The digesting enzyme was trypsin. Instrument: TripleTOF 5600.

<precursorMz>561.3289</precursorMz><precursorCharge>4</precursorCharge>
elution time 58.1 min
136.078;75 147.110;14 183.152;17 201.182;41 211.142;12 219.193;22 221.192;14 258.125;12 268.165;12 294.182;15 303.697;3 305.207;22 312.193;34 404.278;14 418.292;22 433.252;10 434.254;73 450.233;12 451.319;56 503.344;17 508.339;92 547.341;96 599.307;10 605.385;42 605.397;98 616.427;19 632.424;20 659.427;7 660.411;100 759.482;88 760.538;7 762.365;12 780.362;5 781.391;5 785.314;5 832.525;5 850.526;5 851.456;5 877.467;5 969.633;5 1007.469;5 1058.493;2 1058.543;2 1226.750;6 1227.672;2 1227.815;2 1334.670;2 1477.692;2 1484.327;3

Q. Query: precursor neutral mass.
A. Using (m/z − 1.00728) × 4, the mass is 2241.286 Da.

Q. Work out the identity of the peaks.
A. immonium Y = 136.078, internal PL = 211.142, internal PLT-H2O = 294.182, internal PLT = 312.193, b1 = 434.254, y1 = 451.319, y2 = 508.339, b2 = 547.341, y3 = 605.397, a3 = 632.424, b3 = 660.411, b4 = 759.482, b6 = 969.633, b9-H2O = 1226.750

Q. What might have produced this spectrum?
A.
1. (itraq8)-ELLVPLTSSMYVPGK(itraq8)	almost certain, 99%

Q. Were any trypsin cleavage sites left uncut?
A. No site was missed.

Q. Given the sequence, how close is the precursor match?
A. The calculated m/z is 561.3299, so the error is -1.7 ppm.

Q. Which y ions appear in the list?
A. y1, y2 and y3.